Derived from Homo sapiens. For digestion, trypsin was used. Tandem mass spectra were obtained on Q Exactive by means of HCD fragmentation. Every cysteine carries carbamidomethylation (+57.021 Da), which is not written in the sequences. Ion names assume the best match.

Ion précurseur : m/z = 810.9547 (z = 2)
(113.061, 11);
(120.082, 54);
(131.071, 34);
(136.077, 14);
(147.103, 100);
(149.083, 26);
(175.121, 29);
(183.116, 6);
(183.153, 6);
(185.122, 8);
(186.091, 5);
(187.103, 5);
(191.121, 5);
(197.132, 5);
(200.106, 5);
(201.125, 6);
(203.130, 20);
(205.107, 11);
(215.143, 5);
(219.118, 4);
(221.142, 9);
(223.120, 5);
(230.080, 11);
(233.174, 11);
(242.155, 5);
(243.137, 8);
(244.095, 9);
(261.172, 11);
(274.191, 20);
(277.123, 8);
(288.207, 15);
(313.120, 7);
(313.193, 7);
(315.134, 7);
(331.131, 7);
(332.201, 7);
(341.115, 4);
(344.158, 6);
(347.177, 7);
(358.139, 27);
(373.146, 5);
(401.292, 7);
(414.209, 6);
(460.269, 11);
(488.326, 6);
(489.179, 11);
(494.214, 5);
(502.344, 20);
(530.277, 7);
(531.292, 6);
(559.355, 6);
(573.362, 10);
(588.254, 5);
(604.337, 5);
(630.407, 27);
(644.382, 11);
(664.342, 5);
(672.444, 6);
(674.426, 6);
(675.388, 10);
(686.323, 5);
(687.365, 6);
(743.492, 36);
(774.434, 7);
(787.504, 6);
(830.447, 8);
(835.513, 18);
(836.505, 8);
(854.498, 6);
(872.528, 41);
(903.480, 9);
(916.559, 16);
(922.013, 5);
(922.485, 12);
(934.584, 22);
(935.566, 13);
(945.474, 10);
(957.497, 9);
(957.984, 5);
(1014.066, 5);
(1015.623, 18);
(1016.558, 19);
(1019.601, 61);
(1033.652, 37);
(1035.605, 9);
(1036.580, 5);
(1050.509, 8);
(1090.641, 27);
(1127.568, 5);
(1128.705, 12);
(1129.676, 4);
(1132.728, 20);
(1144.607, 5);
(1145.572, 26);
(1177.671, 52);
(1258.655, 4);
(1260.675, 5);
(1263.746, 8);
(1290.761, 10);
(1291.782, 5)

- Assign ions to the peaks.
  {"y1+ +R": 175.121, "y2+ +I": 288.207, "y3+ +L": 401.292, "y4+ +S": 488.326, "y5+ +A": 559.355, "y6+ +L": 672.444, "y7+ +Y": 835.513, "y8+ +V": 934.584, "y9+ +V": 1033.652, "y10+ +V": 1132.728, "b2+ +ND": 230.080, "b3+ +Q": 358.139, "b4+ +M": 489.179, "b5+ +V": 588.254, "b3-NH3+": 341.115, "Imm-Y": 136.077}

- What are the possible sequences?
  1. NDQMVVVYLASLIR - confident, 99%

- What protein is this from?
  26S proteasome non-ATPase regulatory subunit 7 (PSMD7, P51665), residues 254 to 267.

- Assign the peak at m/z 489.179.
  The peak at m/z 489.179 is assigned to b4+, which represents the first 4 residues (NDQM), charge 1+.

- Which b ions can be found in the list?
  b2, b3, b4 and b5.